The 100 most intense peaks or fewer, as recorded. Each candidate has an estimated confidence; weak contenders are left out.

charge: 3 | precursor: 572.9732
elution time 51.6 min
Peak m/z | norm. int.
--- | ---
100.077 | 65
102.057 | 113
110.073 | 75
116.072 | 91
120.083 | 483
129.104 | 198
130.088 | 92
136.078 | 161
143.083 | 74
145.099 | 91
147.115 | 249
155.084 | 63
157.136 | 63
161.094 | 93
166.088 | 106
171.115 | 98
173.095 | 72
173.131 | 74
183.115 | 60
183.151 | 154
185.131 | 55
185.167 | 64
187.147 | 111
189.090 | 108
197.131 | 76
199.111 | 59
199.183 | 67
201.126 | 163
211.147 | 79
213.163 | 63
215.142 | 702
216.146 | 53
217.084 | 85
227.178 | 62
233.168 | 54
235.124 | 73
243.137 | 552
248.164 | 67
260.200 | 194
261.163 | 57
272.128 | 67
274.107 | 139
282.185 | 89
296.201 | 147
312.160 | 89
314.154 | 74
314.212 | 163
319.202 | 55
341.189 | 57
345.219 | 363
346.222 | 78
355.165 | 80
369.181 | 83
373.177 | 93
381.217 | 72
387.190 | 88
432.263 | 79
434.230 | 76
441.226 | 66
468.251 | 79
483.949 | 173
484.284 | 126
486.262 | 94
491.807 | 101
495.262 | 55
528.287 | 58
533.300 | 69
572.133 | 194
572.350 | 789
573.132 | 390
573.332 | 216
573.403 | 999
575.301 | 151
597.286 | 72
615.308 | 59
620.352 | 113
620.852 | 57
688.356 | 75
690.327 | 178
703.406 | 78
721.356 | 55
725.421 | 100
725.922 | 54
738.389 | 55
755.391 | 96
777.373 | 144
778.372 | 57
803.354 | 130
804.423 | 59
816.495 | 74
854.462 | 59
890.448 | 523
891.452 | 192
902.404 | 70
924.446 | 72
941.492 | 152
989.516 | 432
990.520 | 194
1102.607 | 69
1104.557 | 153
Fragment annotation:
| m/z | ion |
|---|---|
| 147.115 | y1 |
| 381.217 | y3 |
| 575.301 | y5 |
| 690.327 | y6 |
| 890.448 | y8 |
| 989.516 | y9 |
| 495.262 | y9^2 |
| 1102.607 | y10 |
| 688.356 | y13^2 |
| 243.137 | b2 |
| 615.308 | b6 |
| 129.104 | y1-H2O |
| 130.088 | y1-NH3 |
| 486.262 | y9-H2O^2 |
| 215.142 | a2 |
| 314.212 | a3 |
| 272.128 | int. VGD |
| 274.107 | int. GDT |
| 373.177 | int. VGDT |
| 387.190 | int. GDTI |
| 102.057 | immonium E |
| 110.073 | immonium H |
| 120.083 | immonium F |
| 216.146 | a2 iso1 |
| 891.452 | y8 iso1 |
| 990.520 | y9 iso1 |
Assignment: LEVGDTIVSLDGHSFK
Confidence: secure
Modified residues: none | Chemical formula: C76H121N19O26 | Monoisotopic mass: 1715.8730 Da | Precursor mass error: +14.4 ppm | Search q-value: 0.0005 | Protein: endopeptidase La (RAK27_16835, A0AAW9K6K3) | Position in protein: 147-162 | Organism: Carnobacterium maltaromaticum
Apparently also in the isolation window: ATAPHVTLFDEVDATK/3 at m/z 572.30, with b2 173.095, y2 248.164, y3 319.202, b4 341.189, y4 434.230, y5 533.300, y7 777.373, y8 924.446

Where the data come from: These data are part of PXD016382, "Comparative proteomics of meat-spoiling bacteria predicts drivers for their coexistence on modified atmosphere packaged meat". Sample details: material: bacterial cells; medium: meat simulation medium; time: exponential growth phase. Protease: trypsin. Precursors were fragmented using HCD; instrument: Q Exactive HF-X.